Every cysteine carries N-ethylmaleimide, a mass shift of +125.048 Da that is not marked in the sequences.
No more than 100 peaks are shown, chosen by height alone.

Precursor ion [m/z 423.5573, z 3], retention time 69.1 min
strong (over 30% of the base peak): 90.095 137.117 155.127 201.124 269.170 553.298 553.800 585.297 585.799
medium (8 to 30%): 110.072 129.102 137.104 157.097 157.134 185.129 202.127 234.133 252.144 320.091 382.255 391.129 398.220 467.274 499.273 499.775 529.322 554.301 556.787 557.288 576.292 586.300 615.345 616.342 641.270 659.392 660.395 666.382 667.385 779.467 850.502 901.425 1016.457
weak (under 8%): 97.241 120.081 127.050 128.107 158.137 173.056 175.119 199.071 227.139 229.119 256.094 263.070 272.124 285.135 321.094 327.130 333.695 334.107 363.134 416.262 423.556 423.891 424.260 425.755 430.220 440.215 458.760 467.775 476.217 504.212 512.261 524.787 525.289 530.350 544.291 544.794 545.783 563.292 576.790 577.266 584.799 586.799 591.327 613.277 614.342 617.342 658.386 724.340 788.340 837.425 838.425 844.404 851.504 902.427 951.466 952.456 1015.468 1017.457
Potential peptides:
1. VGDM(+15.99)ALHFLNK(+8.01) (confidence 99%)
Modified residues: oxidation on M4 and a heavy SILAC label on K11
Theoretical neutral mass: 1267.6474 Da
Mass error: +2.1 ppm
Intensity explained: 70%
Bonds covered: 10 of 10
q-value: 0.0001
Protein: T-complex protein 1 subunit theta (CCT8, Q7K3J0)
Protein positions: 297-307
Species: Drosophila melanogaster
Annotation:
155.127 y1
269.170 y2
382.255 y3
529.322 y4
666.382 y5
333.695 y5++
779.467 y6
850.502 y7
425.755 y7++
499.273 y8++
556.787 y9++
585.297 y10++
157.097 b2
272.124 b3
137.117 y1-H2O
252.144 y2-NH3
467.274 y8-CH4SO++
524.787 y9-CH4SO++
553.298 y10-CH4SO++
576.292 y10-H2O++
129.102 a2
423.556 parent+++
157.134 internal-AL-CO
173.056 internal-GD
185.129 internal-AL
263.070 internal-DM(+15.99)
285.135 internal-HF
320.091 internal-GDM(+15.99)
334.107 internal-DM(+15.99)A
391.129 internal-GDM(+15.99)A
398.220 internal-LHF
512.261 internal-HFLN
110.072 Imm-H
120.081 Imm-F
158.137 internal-AL-CO isotope
321.094 internal-GDM(+15.99) isotope
423.891 parent+++ isotope
467.775 y8-CH4SO++ isotope
499.775 y8++ isotope
525.289 y9-CH4SO++ isotope
553.800 y10-CH4SO++ isotope
554.301 y10-CH4SO++ 2nd isotope
557.288 y9++ isotope
576.790 y10-H2O++ isotope
585.799 y10++ isotope
586.300 y10++ 2nd isotope
586.799 y10++ 3rd isotope
667.385 y5 isotope
851.504 y7 isotope

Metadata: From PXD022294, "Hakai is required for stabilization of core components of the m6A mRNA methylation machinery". Species of origin: Drosophila melanogaster. Sample conditions: strain: S2R+; material: cells; silac mix: Hakai knockdown (heavy) vs lacZ control knockdown (light), forward. The digestion used trypsin. Precursors were fragmented using HCD; instrument: Q Exactive Plus.